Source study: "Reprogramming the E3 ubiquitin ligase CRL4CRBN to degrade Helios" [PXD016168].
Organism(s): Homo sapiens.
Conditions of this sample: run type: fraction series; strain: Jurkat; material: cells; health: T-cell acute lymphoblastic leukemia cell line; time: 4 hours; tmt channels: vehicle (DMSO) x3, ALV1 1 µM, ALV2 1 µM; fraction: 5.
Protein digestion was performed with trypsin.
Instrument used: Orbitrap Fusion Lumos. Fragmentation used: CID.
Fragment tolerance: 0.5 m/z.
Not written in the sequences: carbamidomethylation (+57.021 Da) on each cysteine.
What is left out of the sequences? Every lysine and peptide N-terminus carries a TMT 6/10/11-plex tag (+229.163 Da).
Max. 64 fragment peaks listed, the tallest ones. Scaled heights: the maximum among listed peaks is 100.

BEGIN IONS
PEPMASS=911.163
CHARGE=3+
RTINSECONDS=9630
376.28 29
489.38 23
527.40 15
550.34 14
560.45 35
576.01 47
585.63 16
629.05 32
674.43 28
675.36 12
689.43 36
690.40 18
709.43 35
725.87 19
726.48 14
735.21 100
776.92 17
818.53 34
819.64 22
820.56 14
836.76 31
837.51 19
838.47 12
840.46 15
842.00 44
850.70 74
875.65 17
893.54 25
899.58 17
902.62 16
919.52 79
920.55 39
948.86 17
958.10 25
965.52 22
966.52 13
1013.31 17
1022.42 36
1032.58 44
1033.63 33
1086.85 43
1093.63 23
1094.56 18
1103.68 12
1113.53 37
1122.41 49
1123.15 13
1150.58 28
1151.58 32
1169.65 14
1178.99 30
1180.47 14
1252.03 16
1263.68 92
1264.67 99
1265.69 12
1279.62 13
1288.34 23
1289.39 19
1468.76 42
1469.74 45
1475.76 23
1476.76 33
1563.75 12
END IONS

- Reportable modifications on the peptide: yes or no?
  No modification to report.

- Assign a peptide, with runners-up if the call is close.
  1. PSIFYQQGLPDSHLTEEALK | 99%

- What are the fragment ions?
  376.28 [y1+]; 489.38 [y2+]; 560.45 [y3+]; 689.43 [y4+]; 818.53 [y5+]; 919.52 [y6+]; 1032.58 [y7+]; 1169.65 [y8+]; 585.63 [y8++]; 629.05 [y9++]; 1468.76 [y11+]; 735.21 [y11++]; 527.40 [b3+]; 674.43 [b4+]; 965.52 [b6+]; 1093.63 [b7+]; 1150.58 [b8+]; 1263.68 [b9+]; 1475.76 [b11+]; 850.70 [b13++]; 1022.42 [b16++]; 1086.85 [b17++]; 1122.41 [b18++]; 1178.99 [b19++]; 725.87 [y11-H2O++]; 675.36 [b4+ 13C]; 690.40 [y4+ 13C]; 819.64 [y5+ 13C]; 920.55 [y6+ 13C]; 966.52 [b6+ 13C]; 1033.63 [y7+ 13C]; 1094.56 [b7+ 13C]; 1469.74 [y11+ 13C]